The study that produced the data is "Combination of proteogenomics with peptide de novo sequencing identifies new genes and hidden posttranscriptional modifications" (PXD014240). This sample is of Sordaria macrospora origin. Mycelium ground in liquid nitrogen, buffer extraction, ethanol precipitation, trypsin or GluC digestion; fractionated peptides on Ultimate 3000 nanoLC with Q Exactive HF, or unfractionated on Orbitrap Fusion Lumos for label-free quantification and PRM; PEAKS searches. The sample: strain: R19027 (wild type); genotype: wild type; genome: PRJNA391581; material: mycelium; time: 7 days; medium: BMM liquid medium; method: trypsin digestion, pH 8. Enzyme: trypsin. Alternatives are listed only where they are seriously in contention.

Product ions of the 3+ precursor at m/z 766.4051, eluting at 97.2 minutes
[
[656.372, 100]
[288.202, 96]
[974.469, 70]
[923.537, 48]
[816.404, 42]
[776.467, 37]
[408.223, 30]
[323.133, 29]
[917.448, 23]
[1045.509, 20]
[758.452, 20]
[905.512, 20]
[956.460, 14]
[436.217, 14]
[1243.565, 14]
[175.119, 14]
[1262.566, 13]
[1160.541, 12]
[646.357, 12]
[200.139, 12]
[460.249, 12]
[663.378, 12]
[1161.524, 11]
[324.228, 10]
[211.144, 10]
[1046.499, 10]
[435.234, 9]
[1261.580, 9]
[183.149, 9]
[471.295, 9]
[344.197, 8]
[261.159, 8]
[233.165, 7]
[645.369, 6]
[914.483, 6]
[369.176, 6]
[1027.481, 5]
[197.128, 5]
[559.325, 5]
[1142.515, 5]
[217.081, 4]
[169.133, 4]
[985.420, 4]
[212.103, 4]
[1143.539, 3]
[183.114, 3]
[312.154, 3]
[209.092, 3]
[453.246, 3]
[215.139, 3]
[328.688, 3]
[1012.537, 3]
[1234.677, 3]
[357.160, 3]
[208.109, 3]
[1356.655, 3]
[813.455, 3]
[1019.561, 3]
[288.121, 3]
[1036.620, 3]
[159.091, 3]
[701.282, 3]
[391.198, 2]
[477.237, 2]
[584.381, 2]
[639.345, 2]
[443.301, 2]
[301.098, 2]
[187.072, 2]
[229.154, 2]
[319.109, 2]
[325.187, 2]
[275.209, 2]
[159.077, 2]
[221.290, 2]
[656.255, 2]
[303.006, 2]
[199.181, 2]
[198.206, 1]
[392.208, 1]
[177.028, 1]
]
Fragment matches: y1 = 175.119 | y2 = 288.202 | y4 = 460.249 | y5 = 559.325 | y6 = 656.372 | y6++ = 328.688 | y7 = 816.404 | y8 = 917.448 | y9 = 974.469 | y10 = 1045.509 | y11 = 1160.541 | y12 = 1261.580 | b4 = 453.246 | b6 = 663.378 | b7 = 776.467 | b8 = 923.537 | b9 = 1036.620 | y6-NH3 = 639.345 | y9-H2O = 956.460 | y10-H2O = 1027.481 | y11-H2O = 1142.515 | y12-H2O = 1243.565 | y13-H2O = 1356.655 | y17-NH3++ = 914.483 | b2-H2O = 208.109 | b2-NH3 = 209.092 | b3-NH3 = 323.133 | b4-H2O = 435.234 | b4-NH3 = 436.217 | b6-H2O = 645.369 | b6-NH3 = 646.357 | b7-H2O = 758.452 | b8-H2O = 905.512 | b11-H2O = 1234.677 | int GT = 159.077 | int PV-CO = 169.133 | int IP-CO = 183.149 | int DA = 187.072 | int PV = 197.128 | int IP = 211.144 | int PN = 212.103 | int LT = 215.139 | int TD = 217.081 | int LF-CO = 233.165 | int LF = 261.159 | int TDA = 288.121 | int GTC[Carbamidomethyl]-H2O = 301.098 | int GTC[Carbamidomethyl] = 319.109 | int IPI = 324.228 | int PNI = 325.187 | int C[Carbamidomethyl]PV = 357.160 | int PVGD = 369.176 | int PILF = 471.295 | int FLTD = 477.237 | int PILFL = 584.381
Interpretation: QPNIPILFLTDAGTC[Carbamidomethyl]PVGDIR (confidence 0.99)
Theoretical neutral mass: 2296.1886 Da; Error: +2.1 ppm; Matched intensity: 86%; Bonds covered: 15 of 20; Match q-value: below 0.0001; Source protein: Glycerophosphodiester phosphodiesterase GDE1 (SMACR_02434, A0A8S8ZNP5); Residues: 1049-1069; Species: Sordaria macrospora; Neutral mass: 2296.193 Da; Residues whose order the peaks leave open: Q1-I4, P5-I6, G18-D19